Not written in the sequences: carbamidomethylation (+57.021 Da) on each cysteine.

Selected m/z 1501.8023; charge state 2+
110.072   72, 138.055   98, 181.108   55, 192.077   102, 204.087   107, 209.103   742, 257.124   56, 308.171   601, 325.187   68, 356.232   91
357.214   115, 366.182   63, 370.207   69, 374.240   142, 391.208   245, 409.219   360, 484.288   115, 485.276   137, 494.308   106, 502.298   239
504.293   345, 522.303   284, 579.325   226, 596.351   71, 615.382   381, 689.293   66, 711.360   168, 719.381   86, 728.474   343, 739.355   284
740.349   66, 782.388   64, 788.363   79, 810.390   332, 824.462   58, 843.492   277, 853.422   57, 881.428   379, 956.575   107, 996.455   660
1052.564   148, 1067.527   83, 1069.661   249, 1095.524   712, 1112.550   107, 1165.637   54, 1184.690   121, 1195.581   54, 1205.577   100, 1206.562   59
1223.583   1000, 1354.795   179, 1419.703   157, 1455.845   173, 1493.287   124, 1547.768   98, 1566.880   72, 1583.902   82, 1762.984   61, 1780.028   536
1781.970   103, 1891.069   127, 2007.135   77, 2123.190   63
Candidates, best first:
#1 AHVTLGCAADVQPVQTGLDLLDILQQVK [99%]
Chemical formula: C131H220N36O42S; Monoisotopic mass: 3001.5907 Da; Intensity explained: 87%; Cleavages seen: 22 of 27; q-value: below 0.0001; Species: Mus musculus; Order not fixed by the main ion series: A1-H2, P13-V14, D22-I23, Q26-K28
What each peak is: 110.07 [imm(H)]; 181.11 [a2]; 209.10 [b2]; 257.12 [internal QQ]; 308.17 [b3]; 325.19 [internal VQP]; 356.23 [y3-H2O]; 357.21 [y3-NH3]; 370.21 [internal LQQ]; 374.24 [y3]; 391.21 [b4-H2O]; 409.22 [b4]; 484.29 [y4-H2O]; 485.28 [y4-NH3]; 494.31 [a5]; 502.30 [y4]; 504.29 [b5-H2O]; 522.30 [b5]; 579.33 [b6]; 615.38 [y5]; 711.36 [a7]; 739.36 [b7]; 810.39 [b8]; 843.49 [y7]; 853.42 [b17²⁺]; 881.43 [b9]; 956.58 [y8]; 996.46 [b10]; 1067.53 [a11]; 1069.66 [y9]; 1095.52 [b11]; 1184.69 [y10]; 1195.58 [a12]; 1205.58 [b12-H2O]; 1206.56 [b12-NH3]; 1223.58 [b12]; 1354.80 [y12]; 1419.70 [b14]; 1455.85 [y13]; 1493.29 [precursor-NH3²⁺]; 1547.77 [b15]; 1566.88 [y14-NH3]; 1583.90 [y14]; 1762.98 [y16-NH3]; 1780.03 [y16]; 1891.07 [y17-NH3]; 2007.14 [y18]

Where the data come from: Sample species: Mus musculus. Recorded for this sample: genotype: wild type; material: forebrain; extract: integral membrane fraction (carbonate-extracted); time: adult. For digestion, trypsin was used.